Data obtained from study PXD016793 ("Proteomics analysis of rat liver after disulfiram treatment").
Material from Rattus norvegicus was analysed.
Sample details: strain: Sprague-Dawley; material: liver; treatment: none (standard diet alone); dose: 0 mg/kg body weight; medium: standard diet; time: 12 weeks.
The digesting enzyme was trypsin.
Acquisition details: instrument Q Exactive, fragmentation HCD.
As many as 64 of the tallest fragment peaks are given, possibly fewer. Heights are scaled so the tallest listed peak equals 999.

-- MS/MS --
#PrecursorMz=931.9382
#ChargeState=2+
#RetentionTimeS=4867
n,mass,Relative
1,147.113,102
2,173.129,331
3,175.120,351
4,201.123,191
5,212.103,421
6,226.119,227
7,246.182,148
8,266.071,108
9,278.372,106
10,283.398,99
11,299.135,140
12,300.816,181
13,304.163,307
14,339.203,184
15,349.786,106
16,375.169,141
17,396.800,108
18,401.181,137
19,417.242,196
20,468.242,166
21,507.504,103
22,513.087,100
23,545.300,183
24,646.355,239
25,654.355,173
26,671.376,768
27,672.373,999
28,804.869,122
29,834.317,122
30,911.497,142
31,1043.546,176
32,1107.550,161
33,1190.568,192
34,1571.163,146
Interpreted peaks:
175.120 y1
173.129 a2
304.163 y2
646.355 y5
417.242 y3
201.123 b2
545.300 y4
1043.546 y9-CH4SO
1107.550 y9
Best hit: SLSGTYM(ox)NSM(ox)LTQIER (prob. 0.90)
Calculated monoisotopic mass: 1861.8550 Da; Precursor mass error: +3.7 ppm; Explained intensity: 29%; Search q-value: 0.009; Protein's organism: Rattus norvegicus; Neutral mass: 1861.862 Da; Residues the ladder does not order: S1-L2, S3-M7, N8-L11